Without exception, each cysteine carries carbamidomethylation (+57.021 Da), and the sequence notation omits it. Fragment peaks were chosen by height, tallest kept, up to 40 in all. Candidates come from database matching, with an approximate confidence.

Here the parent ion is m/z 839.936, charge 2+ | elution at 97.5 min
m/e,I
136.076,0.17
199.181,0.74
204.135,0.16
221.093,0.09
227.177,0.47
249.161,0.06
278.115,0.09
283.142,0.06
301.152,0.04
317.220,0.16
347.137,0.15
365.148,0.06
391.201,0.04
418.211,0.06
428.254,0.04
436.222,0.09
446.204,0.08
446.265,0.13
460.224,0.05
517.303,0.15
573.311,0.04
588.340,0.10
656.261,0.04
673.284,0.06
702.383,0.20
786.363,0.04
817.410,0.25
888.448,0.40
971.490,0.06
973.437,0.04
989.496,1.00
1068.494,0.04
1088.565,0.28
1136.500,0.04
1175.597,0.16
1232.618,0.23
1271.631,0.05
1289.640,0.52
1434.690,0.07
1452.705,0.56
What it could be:
- IIYGGSVTADNAAELGK (prob. 99%)
Formula: C73H119N19O26
Matched intensity: 89%
Bond coverage: 14 of 16
Assignments: 136.076: imm. Y, 199.181: a2, 204.135: y2, 221.093: internal YG, 227.177: b2, 278.115: internal YGG, 301.152: internal GGSV, 317.220: y3, 365.148: internal YGGS, 391.201: internal IYGG, 428.254: y4-H2O, 446.265: y4, 517.303: y5, 573.311: b6-H2O, 588.340: y6, 702.383: y7, 817.410: y8, 888.448: y9, 971.490: y10-H2O, 989.496: y10, 1088.565: y11, 1175.597: y12, 1232.618: y13, 1271.631: y14-H2O, 1289.640: y14, 1434.690: y15-H2O, 1452.705: y15

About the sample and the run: Sample source (organism): Caenorhabditis elegans. Conditions of this sample: material: whole body; genotype: wild type; treatment: Pseudomonas lurida MYb11; time: 12 h post L4 (young adult); medium: peptone-free medium plates. Enzyme: trypsin. MS2 spectra: HCD, acquired on Orbitrap Fusion Lumos.